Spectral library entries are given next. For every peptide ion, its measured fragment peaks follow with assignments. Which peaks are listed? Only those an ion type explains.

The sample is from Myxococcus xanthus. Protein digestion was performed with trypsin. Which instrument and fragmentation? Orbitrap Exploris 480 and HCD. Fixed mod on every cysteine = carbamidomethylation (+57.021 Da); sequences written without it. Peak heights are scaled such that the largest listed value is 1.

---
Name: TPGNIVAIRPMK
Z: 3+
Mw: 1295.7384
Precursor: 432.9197
mass: [256.131,269.124,285.156,358.217,375.206,382.208,399.237,407.753,465.249,483.249,521.320,531.306,549.826,552.312,598.355,644.390,715.427,814.494,927.579]
ab: [0.06,0.19,0.11,0.07,0.06,0.17,1.00,0.08,0.05,0.10,0.08,0.08,0.24,0.05,0.12,0.25,0.67,0.35,0.06]
ann: ["b3","int PGN","int GNI","y6^2+","y3","int PGNI","y7-17^2+","y7^2+","b5-18","b5","y9^2+","y4","y10^2+","int PGNIVA","y11^2+","y5","y6","y7","y8"]
Posterior probability: 99%

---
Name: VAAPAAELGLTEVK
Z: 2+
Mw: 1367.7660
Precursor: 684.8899
mass: [311.171,339.204,369.177,471.264,476.272,564.319,599.837,646.380,759.462,888.504,959.540,1030.575,1127.629,1198.661]
ab: [0.06,0.04,0.10,0.10,0.06,1.00,0.19,0.21,0.17,0.16,0.30,0.25,0.49,0.09]
ann: ["int AAPA","b4","int PAAE","y9-18^2+","y4","y11^2+","y12^2+","y6","y7","y8","y9","y10","y11","y12"]
Posterior probability: 99%

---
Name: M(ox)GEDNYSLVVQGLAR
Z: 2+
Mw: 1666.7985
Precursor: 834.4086
mass: [270.109,334.106,385.138,416.262,449.133,499.175,544.321,546.147,563.177,643.388,662.244,709.209,726.233,742.459,802.413,825.408,825.912,855.541,908.343,909.354,942.574,1025.435,1105.637,1219.675,1334.704]
ab: [0.06,0.21,0.06,0.34,0.15,0.05,0.44,0.12,0.10,0.73,0.08,0.16,0.19,0.58,0.10,0.08,0.13,0.39,0.05,0.05,1.00,0.08,0.36,0.22,0.33]
ann: ["b3-64","b3","b4-64","y4","b4","b5-64","y5","b5-17","b5","y6","b6-64","b6-17","b6","y7","p-64^2+","p-18^2+","p-18^2+ M+1","y8","b8-18","b8-18 M+1","y9","b9","y10","y11","y12"]
Posterior probability: 99%

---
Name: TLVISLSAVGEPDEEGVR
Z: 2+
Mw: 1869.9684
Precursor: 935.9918
mass: [314.208,331.208,427.295,460.251,496.313,514.324,589.298,609.399,627.407,696.435,714.437,767.468,801.373,866.531,884.549,930.415,987.438,1086.507,1157.544,1226.571,1244.576,1357.661,1444.690,1557.771]
ab: [0.36,0.06,0.07,0.04,0.18,0.09,0.08,0.09,0.04,0.04,0.04,0.07,0.54,0.04,0.04,0.18,1.00,0.48,0.31,0.04,0.61,0.15,0.32,0.11]
ann: ["b3","y3","b4","y4","b5-18","b5","y5","b6-18","b6","b7-18","b7","b8-18","y7","b9-18","b9","y8","y9","y10","y11","y12-18","y12","y13","y14","y15"]
Posterior probability: 99%

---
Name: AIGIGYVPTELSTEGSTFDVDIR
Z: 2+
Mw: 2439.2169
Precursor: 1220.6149
mass: [288.202,320.158,391.198,403.229,502.299,547.319,575.316,646.391,674.386,865.433,883.933,1009.484,1239.596,1326.620,1439.693,1749.801,1766.851,1865.903,1866.913,2086.000]
ab: [0.19,0.04,0.07,0.03,0.04,0.08,0.12,0.11,0.11,0.03,0.09,0.11,0.04,0.10,0.10,0.05,1.00,0.09,0.11,0.07]
ann: ["y2","int GYV","int GIGY","y3","y4","a6","b6","a7","b7","y7","y16^2+","y9","y11","y12","y13","y16-17","y16","y17","y17 M+1","y19"]
Posterior probability: 99%